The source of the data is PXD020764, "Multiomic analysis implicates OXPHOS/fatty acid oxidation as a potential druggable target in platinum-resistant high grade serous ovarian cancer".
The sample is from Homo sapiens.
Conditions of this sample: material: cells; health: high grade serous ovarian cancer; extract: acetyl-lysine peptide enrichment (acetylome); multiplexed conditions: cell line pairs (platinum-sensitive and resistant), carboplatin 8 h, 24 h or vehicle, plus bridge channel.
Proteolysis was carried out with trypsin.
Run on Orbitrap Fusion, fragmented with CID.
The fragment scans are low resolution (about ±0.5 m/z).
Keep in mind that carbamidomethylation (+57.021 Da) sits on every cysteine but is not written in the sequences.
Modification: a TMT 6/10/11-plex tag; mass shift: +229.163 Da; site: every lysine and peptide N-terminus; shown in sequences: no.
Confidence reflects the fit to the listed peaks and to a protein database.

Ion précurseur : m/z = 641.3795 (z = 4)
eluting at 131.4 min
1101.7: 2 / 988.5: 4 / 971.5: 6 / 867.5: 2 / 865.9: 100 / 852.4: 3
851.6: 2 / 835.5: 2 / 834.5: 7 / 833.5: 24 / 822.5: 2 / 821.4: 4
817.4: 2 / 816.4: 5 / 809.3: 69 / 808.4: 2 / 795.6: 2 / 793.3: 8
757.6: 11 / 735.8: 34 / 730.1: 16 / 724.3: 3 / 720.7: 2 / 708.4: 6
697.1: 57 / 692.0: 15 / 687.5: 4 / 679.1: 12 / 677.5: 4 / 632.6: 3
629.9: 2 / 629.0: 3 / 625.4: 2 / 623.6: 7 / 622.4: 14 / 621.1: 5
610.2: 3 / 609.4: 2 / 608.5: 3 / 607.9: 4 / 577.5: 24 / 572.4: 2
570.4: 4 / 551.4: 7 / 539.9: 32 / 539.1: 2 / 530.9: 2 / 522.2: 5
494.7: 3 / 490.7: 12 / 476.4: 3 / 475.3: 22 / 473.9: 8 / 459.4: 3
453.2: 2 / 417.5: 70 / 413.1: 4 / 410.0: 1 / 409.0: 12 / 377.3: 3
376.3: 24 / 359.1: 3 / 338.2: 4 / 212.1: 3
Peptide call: HLANHDVQVILFLPNFVK - 99%
Theoretical neutral mass: 2561.4888 Da; Explained intensity: 77%; Protein: Enhancer of mRNA-decapping protein 3 (EDC3, Q96F86); Residues: 356-373; Species: Homo sapiens; Order not shown by the fragments: H1-A3, N4-D6, V7-I10, P14-N15
Labelled peaks: y1 +K at 376.3; y2 +V at 475.3; y3 +F at 622.4; y5 +PN at 833.5; y5++ at 417.5; y6++ +L at 473.9; b3 +HLA at 551.4; b6++ +NHD at 459.4; b10++ at 679.1; b11++ +L at 735.8; b11+++ at 490.7; b12++ +F at 809.3; b12+++ at 539.9; b13++ +L at 865.9; b13+++ at 577.5; b16+++ +PNF at 697.1; b17+++ +V at 730.1; a7 at 988.5; y1 M+1 at 377.3; y2 M+1 at 476.4; y5 M+1 at 834.5